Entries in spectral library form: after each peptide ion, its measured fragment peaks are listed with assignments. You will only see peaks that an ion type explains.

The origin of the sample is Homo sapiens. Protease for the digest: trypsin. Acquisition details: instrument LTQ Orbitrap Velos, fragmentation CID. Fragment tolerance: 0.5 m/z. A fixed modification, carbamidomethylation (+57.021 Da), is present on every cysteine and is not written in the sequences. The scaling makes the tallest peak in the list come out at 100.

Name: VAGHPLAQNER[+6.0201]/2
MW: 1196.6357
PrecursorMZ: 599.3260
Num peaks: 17
337.2 10 a4
365.2 11 b4
366.3 2 b4 13C
417.2 4 y7^2+
462.2 1 b5
476.7 7 y8-H2O^2+
514.2 2 y9^2+
549.8 5 y10^2+
552.3 3 y4
623.3 7 y5
624.3 2 y5 13C
646.4 2 b7
736.4 6 y6
737.4 1 y6 13C
833.5 100 y7
834.4 34 y7 13C
1017.5 1 b10
Certainty: firm

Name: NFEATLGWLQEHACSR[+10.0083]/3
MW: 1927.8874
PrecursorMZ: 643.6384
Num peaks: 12
262.1 7 b2
391.2 9 b3
432.3 5 y3
503.1 10 y4
504.2 4 y4 13C
598.7 18 y9^2+
676.4 6 b6
683.9 39 y11^2+
733.6 12 b7
734.5 60 y12^2+
769.6 74 y6
834.2 100 y14^2+
Certainty: firm

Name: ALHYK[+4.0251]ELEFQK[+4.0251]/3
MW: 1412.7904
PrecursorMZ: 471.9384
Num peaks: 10
322.2 8 b3
399.2 9 y6^2+
410.8 100 y9^3+
426.2 20 y3
430.2 13 b7^2+
485.4 6 b4
555.2 14 y4
615.4 86 y9^2+
668.3 8 y5
797.4 5 y6
Certainty: firm

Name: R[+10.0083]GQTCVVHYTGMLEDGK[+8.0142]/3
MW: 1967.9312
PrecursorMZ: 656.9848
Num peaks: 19
474.6 70 b8^2+
556.2 35 b9^2+
569.3 17 y5
579.9 25 y10^2+
607.0 38 b10^2+
629.4 51 y11^2+
712.3 41 b6
713.4 13 b6 13C
757.4 43 y7 or b13^2+
811.4 100 b7
812.4 47 b7 13C
821.8 22 b14^2+
858.3 65 y8
859.3 27 y8 13C
879.4 77 b15^2+
907.8 18 b16^2+
948.4 29 b8
1021.3 50 y9
1022.3 19 y9 13C
Certainty: firm